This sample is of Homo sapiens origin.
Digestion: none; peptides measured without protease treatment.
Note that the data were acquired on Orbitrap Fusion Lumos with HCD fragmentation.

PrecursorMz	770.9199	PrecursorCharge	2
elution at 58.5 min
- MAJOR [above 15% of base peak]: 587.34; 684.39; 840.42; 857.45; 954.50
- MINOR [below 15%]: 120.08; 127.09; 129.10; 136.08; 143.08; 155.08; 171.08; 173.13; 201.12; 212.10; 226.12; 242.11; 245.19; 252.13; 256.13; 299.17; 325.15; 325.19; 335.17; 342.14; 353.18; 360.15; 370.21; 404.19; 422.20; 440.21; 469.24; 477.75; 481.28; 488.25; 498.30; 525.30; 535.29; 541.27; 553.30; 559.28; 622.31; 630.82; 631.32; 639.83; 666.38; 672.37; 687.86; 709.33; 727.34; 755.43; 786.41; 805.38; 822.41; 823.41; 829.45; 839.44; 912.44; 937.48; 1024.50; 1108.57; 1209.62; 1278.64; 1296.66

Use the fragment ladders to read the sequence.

The precursor ion (m/z 770.9199, charge 2+) has a neutral mass of 1539.825 Da.

The y series goes from the C-terminus, and its starting value is water plus a proton (19.018):
y2 245.19: +226.17 = maybe L/I + L/I
y? 587.34: +342.15 = an unread stretch
y? 684.39: +97.05 = P
y? 755.43: +71.04 = A
Between the last y ion and the whole peptide (MH+): 785.40 = an unread stretch

In the b series, reading runs from the N-terminus and begins at a proton (1.007):
b? 360.15: +359.14 = an unread stretch
b? 488.25: +128.10 = K
b? 559.28: +71.03 = A
b? 672.37: +113.09 = L/I
b? 786.41: +114.04 = N
b? 857.45: +71.04 = A
b? 954.50: +97.05 = P
b? 1108.57: +154.07 = a mass that would fit G + P
b? 1209.62: +101.05 = T
b? 1296.66: +87.04 = S
Last b -> MH+ - H2O (whole peptide): 226.16 = maybe L/I + L/I

So far the sequence reads <359.14>KALNAP<154.07>TS<226.17>, with masses in place of the unread parts. I and L are not distinguished.

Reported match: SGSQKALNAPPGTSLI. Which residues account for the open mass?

359.14: SGSQ, 359.144 by calculation
154.07: PG, 154.074 by calculation
226.17: LI, 226.168 by calculation
The whole peptide comes to 1539.826 Da, against 1539.825 measured.

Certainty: near certain
Peak labels: internal-PG-28 (127.09) | internal-PG (155.08) | internal-SL-28 (173.13) | internal-SL (201.12) | y2 (245.19) | internal-PPG (252.13) | internal-PGT (256.13) | internal-ALN (299.17) | b4-18 (342.14) | internal-PPGT (353.18) | b4 (360.15) | internal-ALNA (370.21) | internal-PPGTS (440.21) | b10-17^2+ (469.24) | b10^2+ (477.75) | b5 (488.25) | b6-18 (541.27) | internal-PPGTSL (553.30) | b6 (559.28) | y6 (587.34) | b14-18^2+ (639.83) | y7-18 (666.38) | b7 (672.37) | y7 (684.39) | y8 (755.43) | b8 (786.41) | a9 (829.45) | b9-18 (839.44) | b9-17 (840.42) | b9 (857.45) | b10-17 (937.48) | b10 (954.50) | b12 (1108.57) | b13 (1209.62) | b14-18 (1278.64) | b14 (1296.66)